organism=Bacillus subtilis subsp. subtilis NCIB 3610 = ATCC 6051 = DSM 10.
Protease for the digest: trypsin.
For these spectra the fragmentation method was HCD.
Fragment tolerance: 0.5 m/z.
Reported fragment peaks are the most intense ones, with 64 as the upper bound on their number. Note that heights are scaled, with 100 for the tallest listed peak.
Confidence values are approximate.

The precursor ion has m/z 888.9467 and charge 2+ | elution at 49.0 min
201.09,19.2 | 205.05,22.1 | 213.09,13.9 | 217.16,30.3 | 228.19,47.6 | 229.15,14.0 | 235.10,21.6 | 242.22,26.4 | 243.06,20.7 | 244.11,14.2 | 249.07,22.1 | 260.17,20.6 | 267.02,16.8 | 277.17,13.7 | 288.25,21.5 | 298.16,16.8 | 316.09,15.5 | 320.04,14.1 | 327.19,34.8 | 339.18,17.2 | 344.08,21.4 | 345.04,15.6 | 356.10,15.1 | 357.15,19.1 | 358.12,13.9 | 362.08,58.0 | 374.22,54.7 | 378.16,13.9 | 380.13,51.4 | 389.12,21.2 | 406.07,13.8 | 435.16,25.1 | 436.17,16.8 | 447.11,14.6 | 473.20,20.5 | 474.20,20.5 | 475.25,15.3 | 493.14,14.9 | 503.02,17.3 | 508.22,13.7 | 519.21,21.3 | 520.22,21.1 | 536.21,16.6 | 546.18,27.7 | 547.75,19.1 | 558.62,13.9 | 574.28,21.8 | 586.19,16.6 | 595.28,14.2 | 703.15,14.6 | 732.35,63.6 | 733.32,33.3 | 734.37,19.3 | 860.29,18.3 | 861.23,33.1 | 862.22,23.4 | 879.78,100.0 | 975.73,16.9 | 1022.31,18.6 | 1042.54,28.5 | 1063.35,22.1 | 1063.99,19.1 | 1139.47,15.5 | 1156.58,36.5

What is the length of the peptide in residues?
The peptide is 15 residues long.

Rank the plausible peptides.
ESYLQNYFGTTVNIK
ID confidence: 0.99

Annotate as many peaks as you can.
  217.16 b2
  242.22 y2-H2O
  260.17 y2
  357.15 y3-NH3
  362.08 b3-H2O
  374.22 y3
  380.13 b3
  473.20 y4
  493.14 b4
  574.28 y5
  732.35 y7
  733.32 y7 M+1
  879.78 precursor-H2O 2+
  1042.54 y9
  1156.58 y10

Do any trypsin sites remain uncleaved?
It has none.

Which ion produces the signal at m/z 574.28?
For m/z 574.28, the assignment is y5: the last 5 residues (TVNIK), charge 1+.

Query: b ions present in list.
b2, b3 and b4.